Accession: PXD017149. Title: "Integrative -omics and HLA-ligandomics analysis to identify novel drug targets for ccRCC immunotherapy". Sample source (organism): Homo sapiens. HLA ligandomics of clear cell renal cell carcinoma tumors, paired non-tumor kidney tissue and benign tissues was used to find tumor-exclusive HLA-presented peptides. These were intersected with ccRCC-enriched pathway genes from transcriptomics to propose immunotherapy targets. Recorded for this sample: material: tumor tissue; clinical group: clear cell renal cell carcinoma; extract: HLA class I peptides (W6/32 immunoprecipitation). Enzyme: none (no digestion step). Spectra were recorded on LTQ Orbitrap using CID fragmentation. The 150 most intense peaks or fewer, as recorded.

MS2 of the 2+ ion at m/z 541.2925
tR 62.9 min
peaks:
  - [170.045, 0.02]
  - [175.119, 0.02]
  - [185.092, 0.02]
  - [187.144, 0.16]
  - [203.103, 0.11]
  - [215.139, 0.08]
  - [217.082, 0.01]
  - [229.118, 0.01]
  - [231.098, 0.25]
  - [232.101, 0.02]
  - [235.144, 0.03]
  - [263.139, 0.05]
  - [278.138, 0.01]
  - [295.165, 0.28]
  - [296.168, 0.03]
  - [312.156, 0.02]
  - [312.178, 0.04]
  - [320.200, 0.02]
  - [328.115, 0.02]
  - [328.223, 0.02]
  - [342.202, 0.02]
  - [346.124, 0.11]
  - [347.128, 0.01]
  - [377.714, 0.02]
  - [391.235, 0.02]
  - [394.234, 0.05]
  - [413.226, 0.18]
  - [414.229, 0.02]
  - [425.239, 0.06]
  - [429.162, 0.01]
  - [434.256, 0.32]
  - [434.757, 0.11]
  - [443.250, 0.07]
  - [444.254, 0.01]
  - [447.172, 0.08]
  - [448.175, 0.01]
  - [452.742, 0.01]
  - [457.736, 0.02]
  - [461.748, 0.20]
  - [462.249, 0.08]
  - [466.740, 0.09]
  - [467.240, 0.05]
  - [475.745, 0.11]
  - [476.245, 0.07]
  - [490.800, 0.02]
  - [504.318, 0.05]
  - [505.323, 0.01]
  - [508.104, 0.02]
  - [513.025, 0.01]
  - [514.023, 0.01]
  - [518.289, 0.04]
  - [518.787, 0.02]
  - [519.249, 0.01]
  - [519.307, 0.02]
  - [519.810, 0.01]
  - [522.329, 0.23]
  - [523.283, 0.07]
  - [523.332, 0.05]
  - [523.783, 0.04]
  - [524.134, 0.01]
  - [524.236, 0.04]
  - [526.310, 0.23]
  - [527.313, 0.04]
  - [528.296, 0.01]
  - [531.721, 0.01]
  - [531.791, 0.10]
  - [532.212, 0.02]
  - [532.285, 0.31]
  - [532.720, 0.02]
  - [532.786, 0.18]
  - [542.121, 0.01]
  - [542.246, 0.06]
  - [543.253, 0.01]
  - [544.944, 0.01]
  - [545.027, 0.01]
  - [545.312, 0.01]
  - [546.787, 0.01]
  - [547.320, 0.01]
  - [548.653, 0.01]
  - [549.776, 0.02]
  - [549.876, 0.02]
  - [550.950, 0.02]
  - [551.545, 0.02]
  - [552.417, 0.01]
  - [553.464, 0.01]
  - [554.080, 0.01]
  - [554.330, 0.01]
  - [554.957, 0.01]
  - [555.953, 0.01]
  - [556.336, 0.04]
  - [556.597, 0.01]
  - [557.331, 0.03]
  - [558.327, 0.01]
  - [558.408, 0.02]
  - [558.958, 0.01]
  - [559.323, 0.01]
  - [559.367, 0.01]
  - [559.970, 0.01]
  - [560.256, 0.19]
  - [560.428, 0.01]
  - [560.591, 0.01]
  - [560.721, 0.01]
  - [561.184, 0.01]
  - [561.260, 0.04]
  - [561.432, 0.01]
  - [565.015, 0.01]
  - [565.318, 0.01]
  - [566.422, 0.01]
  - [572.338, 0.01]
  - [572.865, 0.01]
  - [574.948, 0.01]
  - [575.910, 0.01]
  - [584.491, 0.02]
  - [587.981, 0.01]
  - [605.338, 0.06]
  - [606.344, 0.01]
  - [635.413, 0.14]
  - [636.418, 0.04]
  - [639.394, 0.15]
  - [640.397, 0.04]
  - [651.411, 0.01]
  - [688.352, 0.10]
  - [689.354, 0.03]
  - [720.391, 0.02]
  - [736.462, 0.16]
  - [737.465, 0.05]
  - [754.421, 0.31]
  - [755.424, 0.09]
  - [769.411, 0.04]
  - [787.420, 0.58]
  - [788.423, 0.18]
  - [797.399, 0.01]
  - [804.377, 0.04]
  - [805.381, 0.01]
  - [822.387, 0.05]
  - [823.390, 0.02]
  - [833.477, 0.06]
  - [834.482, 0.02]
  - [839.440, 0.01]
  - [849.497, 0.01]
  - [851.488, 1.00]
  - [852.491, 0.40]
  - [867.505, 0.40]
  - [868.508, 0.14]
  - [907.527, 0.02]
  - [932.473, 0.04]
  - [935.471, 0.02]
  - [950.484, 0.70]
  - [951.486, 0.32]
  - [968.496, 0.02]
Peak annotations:
m/z 295.165: y2
m/z 394.234: y3
m/z 522.329: y4
m/z 635.413: y5
m/z 736.462: y6
m/z 851.488: y7
m/z 231.098: b2
m/z 346.124: b3
m/z 447.172: b4
m/z 560.256: b5
m/z 688.352: b6
m/z 787.420: b7
m/z 950.484: b8
m/z 475.745: b8++
m/z 504.318: y4-H2O
m/z 833.477: y7-H2O
m/z 328.115: b3-H2O
m/z 429.162: b4-H2O
m/z 769.411: b7-H2O
m/z 932.473: b8-H2O
m/z 466.740: b8-H2O++
m/z 203.103: a2
m/z 532.285: precursor-H2O++
m/z 187.144: internal-TL-CO
m/z 215.139: internal-TL
m/z 217.082: internal-DT
m/z 235.144: internal-VY-CO
m/z 263.139: internal-VY
m/z 391.235: internal-KVY
m/z 232.101: b2 iso1
m/z 296.168: y2 iso1
m/z 347.128: b3 iso1
m/z 448.175: b4 iso1
m/z 467.240: b8-H2O++ iso1
m/z 476.245: b8++ iso1
m/z 505.323: y4-H2O iso1
m/z 523.332: y4 iso1
m/z 532.786: precursor-H2O++ iso1
m/z 636.418: y5 iso1
m/z 689.354: b6 iso1
m/z 737.465: y6 iso1
m/z 788.423: b7 iso1
m/z 834.482: y7-H2O iso1
m/z 852.491: y7 iso1
m/z 951.486: b8 iso1
Putative peptide: TEDTLKVYL, probability 99%
PTMs: none
Chemical formula: C49H80N10O17
Bonds covered: 7 of 8
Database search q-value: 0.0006
Precursor neutral mass: 1080.570 Da
Residues the ladder does not order: T1-E2